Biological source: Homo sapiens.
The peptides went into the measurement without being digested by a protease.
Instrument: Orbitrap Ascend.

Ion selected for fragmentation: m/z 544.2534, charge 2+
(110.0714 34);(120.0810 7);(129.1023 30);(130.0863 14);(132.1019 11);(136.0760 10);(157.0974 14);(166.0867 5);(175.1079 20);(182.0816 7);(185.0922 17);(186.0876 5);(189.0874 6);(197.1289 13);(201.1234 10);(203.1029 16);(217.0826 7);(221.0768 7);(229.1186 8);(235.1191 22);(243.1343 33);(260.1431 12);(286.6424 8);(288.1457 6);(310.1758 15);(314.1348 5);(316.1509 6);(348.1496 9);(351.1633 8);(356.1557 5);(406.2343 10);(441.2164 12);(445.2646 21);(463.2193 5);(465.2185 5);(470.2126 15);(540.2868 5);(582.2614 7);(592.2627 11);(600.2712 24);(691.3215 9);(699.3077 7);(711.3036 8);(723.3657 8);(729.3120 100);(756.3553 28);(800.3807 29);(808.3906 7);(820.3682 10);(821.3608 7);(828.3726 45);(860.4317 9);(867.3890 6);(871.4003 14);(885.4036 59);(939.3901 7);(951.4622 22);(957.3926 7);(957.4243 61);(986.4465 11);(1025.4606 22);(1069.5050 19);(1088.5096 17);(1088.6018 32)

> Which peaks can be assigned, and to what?
y1	182.0816
y2	310.1758
y3	441.2164
y4	540.2868
y6	756.3553
y7	885.4036
y8	986.4465
b2	203.1029
y7-H2O	867.3890
b2-H2O	185.0922
b3-H2O	314.1348
a2	175.1079
internal SEV	316.1509
imm. Y	136.0760

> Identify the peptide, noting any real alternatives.
TTESEVMKY (prob. 0.99)

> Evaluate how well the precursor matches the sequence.
We calculate m/z 544.2524, so the error is +1.8 ppm.

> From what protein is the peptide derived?
C-1-tetrahydrofolate synthase, cytoplasmic (MTHFD1, P11586), residues 76 to 84.

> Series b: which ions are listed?
b2.